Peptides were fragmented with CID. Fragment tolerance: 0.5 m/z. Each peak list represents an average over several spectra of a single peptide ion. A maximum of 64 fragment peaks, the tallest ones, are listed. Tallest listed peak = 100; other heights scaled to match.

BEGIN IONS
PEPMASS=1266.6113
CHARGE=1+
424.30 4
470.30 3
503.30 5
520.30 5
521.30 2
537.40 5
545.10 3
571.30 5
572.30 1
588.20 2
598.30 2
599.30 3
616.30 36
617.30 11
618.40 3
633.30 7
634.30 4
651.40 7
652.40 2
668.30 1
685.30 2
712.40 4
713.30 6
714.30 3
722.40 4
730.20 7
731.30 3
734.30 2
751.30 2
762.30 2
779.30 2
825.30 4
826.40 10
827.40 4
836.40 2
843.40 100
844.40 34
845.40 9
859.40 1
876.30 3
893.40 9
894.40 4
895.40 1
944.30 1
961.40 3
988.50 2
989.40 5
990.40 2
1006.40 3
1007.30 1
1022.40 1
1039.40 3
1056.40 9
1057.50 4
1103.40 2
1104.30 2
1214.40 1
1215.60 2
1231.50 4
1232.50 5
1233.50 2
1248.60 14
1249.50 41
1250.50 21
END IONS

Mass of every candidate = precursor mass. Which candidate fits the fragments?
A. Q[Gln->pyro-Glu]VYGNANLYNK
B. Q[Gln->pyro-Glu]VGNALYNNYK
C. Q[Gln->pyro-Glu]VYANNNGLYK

A

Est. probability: 0.99
Fragment annotation: 616.30: b6, 617.30: b6 isotope, 826.40: b8-NH3, 827.40: b8-NH3 isotope, 843.40: b8, 844.40: b8 isotope, 893.40: y8, 894.40: y8 isotope, 1056.40: y9, 1057.50: y9 isotope, 1248.60: p-H2O, 1249.50: p-NH3